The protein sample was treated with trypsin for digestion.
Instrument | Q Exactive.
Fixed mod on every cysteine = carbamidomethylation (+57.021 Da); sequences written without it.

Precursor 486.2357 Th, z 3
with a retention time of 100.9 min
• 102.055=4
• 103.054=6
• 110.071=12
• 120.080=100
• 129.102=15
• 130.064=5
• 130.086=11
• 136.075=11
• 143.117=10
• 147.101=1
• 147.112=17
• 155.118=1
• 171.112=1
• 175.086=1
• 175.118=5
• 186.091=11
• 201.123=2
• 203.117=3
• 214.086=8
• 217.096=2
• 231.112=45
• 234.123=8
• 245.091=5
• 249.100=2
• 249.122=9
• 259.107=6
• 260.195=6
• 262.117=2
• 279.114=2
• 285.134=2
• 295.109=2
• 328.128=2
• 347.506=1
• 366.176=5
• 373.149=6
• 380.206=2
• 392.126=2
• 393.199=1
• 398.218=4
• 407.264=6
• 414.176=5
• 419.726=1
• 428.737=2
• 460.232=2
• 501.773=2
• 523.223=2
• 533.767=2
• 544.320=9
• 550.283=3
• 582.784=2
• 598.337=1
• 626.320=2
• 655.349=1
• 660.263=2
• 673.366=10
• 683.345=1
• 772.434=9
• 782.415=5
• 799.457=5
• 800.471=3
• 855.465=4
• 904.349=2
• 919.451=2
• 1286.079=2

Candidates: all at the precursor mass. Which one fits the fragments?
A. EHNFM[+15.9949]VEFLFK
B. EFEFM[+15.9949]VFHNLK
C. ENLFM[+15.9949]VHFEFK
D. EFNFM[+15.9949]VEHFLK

Option D. A count of matched b and y ions gives 2 for A, 2 for B, 1 for C and 8 for D.

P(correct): 0.99
Assignments:
m/z 102.055: a1
m/z 110.071: Imm-H
m/z 120.080: Imm-F
m/z 129.102: y1-H2O
m/z 130.086: y1-NH3
m/z 147.112: y1
m/z 234.123: internal FN-CO
m/z 249.122: a2
m/z 259.107: b2-H2O
m/z 260.195: y2
m/z 262.117: internal FN
m/z 285.134: internal HF
m/z 295.109: internal FM[+15.9949]
m/z 366.176: internal VEH
m/z 373.149: b3-H2O
m/z 398.218: internal HFL
m/z 407.264: y3
m/z 414.176: internal EHF
m/z 460.232: y7 2+
m/z 501.773: y8-CH4SO 2+
m/z 523.223: internal FM[+15.9949]VE
m/z 533.767: y8 2+
m/z 544.320: y4
m/z 655.349: y5-H2O
m/z 673.366: y5
m/z 772.434: y6
m/z 855.465: y7-CH4SO
m/z 919.451: y7